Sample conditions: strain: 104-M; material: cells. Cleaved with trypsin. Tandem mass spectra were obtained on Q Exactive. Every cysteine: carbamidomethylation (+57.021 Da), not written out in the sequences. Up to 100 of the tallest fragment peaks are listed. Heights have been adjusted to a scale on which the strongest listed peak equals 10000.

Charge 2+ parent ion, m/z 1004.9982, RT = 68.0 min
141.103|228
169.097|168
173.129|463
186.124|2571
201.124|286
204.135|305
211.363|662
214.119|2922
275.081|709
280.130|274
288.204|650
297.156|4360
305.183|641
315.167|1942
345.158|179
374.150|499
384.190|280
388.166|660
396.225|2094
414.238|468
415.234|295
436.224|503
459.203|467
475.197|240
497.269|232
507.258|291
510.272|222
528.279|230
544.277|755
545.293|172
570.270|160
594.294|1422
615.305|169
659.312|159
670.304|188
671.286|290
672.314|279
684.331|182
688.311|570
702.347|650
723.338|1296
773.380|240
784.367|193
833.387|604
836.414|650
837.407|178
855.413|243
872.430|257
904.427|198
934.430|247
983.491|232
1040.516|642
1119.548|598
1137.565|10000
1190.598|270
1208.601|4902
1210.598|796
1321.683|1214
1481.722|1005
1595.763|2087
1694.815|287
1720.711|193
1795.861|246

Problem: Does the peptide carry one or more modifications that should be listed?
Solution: No reportable modification.

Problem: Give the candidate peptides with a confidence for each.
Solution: NVTVNCIAPGFIESAMTGK
P(correct): 99%

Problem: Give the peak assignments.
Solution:
204.135	y2
305.183	y3
436.224	y4
507.258	y5
594.294	y6
723.338	y7
836.414	y8
983.491	y9
1040.516	y10
1137.565	y11
1208.601	y12
1321.683	y13
1481.722	y14
1595.763	y15
1694.815	y16
1795.861	y17
214.119	b2
315.167	b3
414.238	b4
528.279	b5
688.311	b6
872.430	b8
1119.548	y11-18
1190.598	y12-18
297.156	b3-18
396.225	b4-18
510.272	b5-18
670.304	b6-18
671.286	b6-17
784.367	b7-17
855.413	b8-17
186.124	a2
141.103	int(AP-28)
169.097	int(AP)
173.129	int(VT-28)
201.124	int(VT)
275.081	int(NC)
345.158	int(CIA)
374.150	int(VNC)
388.166	int(NCI)
415.234	int(PGFI)
459.203	int(NCIA)
475.197	int(TVNC)
544.277	int(PGFIE)

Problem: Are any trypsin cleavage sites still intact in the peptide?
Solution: None were missed.